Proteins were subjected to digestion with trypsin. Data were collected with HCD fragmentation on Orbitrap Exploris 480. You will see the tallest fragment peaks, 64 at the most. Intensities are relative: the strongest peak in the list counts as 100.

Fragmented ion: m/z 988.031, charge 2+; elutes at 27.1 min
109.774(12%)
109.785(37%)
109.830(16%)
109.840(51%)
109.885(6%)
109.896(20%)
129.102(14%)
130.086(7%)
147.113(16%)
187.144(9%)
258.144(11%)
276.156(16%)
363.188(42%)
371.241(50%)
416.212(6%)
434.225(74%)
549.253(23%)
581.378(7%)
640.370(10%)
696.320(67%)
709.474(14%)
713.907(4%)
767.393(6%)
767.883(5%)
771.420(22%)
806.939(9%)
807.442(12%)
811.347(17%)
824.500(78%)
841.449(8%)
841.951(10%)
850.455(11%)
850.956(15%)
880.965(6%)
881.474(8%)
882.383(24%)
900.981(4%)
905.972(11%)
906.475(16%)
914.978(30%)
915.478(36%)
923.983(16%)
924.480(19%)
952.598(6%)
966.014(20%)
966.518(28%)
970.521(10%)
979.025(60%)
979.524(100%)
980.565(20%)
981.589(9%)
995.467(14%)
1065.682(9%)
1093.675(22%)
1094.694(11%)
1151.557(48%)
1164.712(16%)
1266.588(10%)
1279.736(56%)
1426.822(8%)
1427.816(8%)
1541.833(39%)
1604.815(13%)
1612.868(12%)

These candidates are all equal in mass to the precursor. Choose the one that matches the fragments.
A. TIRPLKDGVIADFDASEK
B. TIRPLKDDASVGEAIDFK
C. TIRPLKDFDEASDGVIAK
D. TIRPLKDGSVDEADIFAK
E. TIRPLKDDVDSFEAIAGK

Answer: A, TIRPLKDGVIADFDASEK.

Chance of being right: 0.99
Assigned peaks:
- 129.10: y1-H2O
- 130.09: y1-NH3
- 147.11: y1
- 187.14: a2
- 258.14: y2-H2O
- 276.16: y2
- 363.19: y3
- 371.24: b3
- 416.21: y4-H2O
- 434.23: y4
- 549.25: y5
- 581.38: b5
- 640.37: b12²⁺
- 696.32: y6
- 709.47: b6
- 713.91: b13²⁺
- 771.42: b14²⁺
- 806.94: b15²⁺
- 807.44: b15²⁺ M+1
- 811.35: y7
- 824.50: b7
- 841.45: b16-H2O²⁺
- 841.95: b16-H2O²⁺ M+1
- 850.46: b16²⁺
- 850.96: b16²⁺ M+1
- 880.97: y16²⁺
- 881.47: y16²⁺ M+1
- 882.38: y8
- 905.97: b17-H2O²⁺
- 906.48: b17-H2O²⁺ M+1
- 914.98: b17²⁺
- 915.48: b17²⁺ M+1
- 979.03: precursor-H2O²⁺
- 979.52: precursor-NH3²⁺
- 995.47: y9
- 1065.68: a10
- 1093.68: b10
- 1151.56: y11
- 1164.71: b11
- 1266.59: y12
- 1279.74: b12
- 1541.83: b14
- 1604.82: y15
- 1612.87: b15